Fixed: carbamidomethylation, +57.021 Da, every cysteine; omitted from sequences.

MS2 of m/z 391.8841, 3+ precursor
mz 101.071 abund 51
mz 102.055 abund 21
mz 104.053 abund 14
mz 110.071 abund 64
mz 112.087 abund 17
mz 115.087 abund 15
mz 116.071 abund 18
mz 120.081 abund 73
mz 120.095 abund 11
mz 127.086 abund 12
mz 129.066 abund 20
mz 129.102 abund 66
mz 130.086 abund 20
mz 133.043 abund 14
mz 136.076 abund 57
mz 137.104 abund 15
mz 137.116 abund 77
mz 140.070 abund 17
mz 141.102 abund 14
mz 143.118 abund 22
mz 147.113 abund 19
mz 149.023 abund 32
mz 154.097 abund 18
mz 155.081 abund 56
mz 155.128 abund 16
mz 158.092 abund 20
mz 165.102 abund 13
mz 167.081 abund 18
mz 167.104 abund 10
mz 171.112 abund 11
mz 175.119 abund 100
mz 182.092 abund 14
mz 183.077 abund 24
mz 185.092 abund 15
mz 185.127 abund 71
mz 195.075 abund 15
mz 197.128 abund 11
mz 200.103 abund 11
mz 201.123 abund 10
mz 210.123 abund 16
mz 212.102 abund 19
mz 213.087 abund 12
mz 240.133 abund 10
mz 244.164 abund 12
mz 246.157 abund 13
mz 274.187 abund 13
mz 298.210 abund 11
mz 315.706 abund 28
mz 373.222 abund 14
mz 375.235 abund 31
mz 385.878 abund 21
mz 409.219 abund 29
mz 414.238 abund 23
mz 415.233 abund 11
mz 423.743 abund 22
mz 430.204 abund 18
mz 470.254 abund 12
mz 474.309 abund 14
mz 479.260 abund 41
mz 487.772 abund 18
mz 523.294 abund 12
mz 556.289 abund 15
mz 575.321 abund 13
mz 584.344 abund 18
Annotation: 175.119 = y1 +R | 375.235 = y3 +SL | 474.309 = y4 +V | 315.706 = y5^2 +R | 373.222 = y6^2 +D | 423.743 = y7^2 +T | 487.772 = y8^2 +Q | 523.294 = y9^2 +A | 200.103 = b2 +QA | 158.092 = y1-17 | 415.233 = y7-17^2 | 479.260 = y8-17^2 | 182.092 = b2-18 | 183.077 = b2-17 | 101.071 = a1 | 385.878 = precursor-18^3 | 112.087 = imm. R-17
Candidate: QAQTDRVSLR [confident]
Elemental formula: C47H84N18O17 | Theoretical neutral mass: 1172.6262 Da | Mass error: +3.6 ppm | Neutral mass: 1172.630 Da

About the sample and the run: In terms of species, the sample is from Homo sapiens. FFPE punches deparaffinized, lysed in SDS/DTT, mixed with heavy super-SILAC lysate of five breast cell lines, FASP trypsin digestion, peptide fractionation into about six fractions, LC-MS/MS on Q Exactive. How were the ions fragmented? By HCD.